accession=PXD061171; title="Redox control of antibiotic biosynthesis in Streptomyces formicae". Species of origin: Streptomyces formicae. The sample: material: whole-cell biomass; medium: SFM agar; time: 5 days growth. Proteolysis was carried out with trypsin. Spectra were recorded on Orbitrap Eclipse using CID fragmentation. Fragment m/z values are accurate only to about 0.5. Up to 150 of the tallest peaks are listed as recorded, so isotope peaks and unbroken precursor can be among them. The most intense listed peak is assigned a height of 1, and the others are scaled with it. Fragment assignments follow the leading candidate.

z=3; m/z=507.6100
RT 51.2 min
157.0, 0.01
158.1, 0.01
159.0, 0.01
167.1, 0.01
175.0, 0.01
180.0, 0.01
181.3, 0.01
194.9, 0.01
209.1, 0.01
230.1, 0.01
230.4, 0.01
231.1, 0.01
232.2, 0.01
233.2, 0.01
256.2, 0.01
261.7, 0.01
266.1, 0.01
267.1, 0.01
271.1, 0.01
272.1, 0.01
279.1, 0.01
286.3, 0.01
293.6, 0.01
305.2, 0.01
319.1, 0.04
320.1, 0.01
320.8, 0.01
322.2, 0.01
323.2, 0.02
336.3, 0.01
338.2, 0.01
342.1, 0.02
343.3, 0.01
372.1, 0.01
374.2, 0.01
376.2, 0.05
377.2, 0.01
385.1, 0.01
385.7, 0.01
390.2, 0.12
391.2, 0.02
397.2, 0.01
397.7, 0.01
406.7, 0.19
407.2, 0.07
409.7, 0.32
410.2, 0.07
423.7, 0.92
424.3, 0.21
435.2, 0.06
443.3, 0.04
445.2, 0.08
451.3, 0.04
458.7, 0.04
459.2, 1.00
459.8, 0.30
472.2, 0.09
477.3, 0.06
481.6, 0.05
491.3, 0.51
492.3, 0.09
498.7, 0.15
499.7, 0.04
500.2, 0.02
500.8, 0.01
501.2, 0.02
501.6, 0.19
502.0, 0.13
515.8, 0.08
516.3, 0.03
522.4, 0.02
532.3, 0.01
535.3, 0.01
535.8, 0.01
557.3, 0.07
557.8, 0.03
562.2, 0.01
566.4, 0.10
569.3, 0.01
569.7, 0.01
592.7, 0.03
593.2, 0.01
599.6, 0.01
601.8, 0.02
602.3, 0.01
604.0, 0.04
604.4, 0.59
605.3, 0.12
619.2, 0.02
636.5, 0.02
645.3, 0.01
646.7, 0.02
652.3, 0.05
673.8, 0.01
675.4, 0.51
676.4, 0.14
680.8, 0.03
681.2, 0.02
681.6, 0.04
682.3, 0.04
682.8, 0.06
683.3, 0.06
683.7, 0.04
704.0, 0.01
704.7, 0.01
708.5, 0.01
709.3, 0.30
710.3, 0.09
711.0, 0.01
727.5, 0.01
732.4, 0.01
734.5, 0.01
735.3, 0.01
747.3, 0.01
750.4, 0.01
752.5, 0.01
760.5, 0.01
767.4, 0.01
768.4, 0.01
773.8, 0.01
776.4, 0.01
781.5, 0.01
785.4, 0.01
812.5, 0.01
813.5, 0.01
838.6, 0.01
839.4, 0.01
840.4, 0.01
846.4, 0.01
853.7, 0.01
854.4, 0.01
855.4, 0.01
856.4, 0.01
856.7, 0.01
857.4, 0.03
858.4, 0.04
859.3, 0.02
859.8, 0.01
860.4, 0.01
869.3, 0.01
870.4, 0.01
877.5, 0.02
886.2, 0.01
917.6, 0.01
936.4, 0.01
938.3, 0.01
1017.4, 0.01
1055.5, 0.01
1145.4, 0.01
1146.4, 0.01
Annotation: 319.1: y3; 376.2: b1; 377.2: b1 isotope; 390.2: y4; 391.2: y4 isotope; 406.7: y8++; 423.7: b5++; 435.2: y9++; 459.2: b6++; 477.3: a2; 491.3: y5; 492.3: y5 isotope; 501.6: p-H2O+++; 515.8: b7++; 557.3: b8-H2O++; 566.4: b8++; 601.8: b9++; 604.4: y6; 605.3: y6 isotope; 652.3: b3; 675.4: y7; 676.4: y7 isotope; 709.3: b4; 710.3: b4 isotope
Peptide call: [+304.2071]-AEFGHAITASGR - 0.99
Molecular formula: C60[13C]7H106N18[15N]2O20
Error: +0.9 ppm
Bond coverage: 8 of 11
Protein: TolB protein (KY5_0227c, A0A291Q171)
Position in protein: 848-859
Observed mass: 1519.808 Da
Order not fixed by the main ion series: E2-F3, S10-R12